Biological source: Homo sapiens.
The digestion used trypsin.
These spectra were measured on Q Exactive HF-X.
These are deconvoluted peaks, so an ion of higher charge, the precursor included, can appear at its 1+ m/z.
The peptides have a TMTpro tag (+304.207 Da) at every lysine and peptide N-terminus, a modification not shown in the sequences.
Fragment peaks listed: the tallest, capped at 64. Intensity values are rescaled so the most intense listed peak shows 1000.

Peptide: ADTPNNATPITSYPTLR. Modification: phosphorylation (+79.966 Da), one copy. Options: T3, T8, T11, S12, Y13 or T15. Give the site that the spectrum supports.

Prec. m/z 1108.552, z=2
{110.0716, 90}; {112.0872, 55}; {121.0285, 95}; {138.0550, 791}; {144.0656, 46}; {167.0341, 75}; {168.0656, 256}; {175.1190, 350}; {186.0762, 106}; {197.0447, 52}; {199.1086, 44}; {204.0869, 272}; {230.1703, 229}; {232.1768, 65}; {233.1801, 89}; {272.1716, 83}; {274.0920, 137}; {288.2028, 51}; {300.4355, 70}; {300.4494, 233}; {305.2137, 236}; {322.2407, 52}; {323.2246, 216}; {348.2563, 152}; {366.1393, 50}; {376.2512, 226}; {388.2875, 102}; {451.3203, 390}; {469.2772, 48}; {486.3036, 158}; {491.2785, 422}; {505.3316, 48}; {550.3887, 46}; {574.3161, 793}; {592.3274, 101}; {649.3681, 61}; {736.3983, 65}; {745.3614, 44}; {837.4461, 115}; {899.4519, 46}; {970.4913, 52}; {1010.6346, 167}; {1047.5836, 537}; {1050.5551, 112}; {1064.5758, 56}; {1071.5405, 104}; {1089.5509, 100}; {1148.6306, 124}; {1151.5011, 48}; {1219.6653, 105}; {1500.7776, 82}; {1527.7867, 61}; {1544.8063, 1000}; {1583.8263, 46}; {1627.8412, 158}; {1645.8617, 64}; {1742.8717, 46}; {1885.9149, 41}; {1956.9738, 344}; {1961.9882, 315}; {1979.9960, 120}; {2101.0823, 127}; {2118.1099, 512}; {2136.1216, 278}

T3 carries the modification: ADT(ph)PNNATPITSYPTLR. Ion(s) y10 at 1148.6306, y11 at 1219.6653 and y14 at 1544.8063: match for T3, no match for T8. Take y9 at 1047.5836, y10 at 1148.6306 and y14 at 1544.8063: this evidence fits T3 and not T11. Take y9 at 1047.5836, y10 at 1148.6306 and y14 at 1544.8063: this evidence fits T3 and not S12.

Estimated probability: 99%
Fragment assignments: 175.1190 -> y1, 288.2028 -> y2, 486.3036 -> y4, 649.3681 -> y5, 736.3983 -> y6, 837.4461 -> y7, 1047.5836 -> y9, 1148.6306 -> y10, 1219.6653 -> y11, 1544.8063 -> y14, 376.2512 -> b1, 491.2785 -> b2, 469.2772 -> y4-17, 1527.7867 -> y14-17, 1627.8412 -> y15-98, 1742.8717 -> y16-98, 574.3161 -> b3-98, 899.4519 -> b6-98, 970.4913 -> b7-98, 1071.5405 -> b8-98, 1151.5011 -> b8-18, 348.2563 -> a1, 199.1086 -> internal-TP, 112.0872 -> R-17 immonium, 305.2137 -> whole tag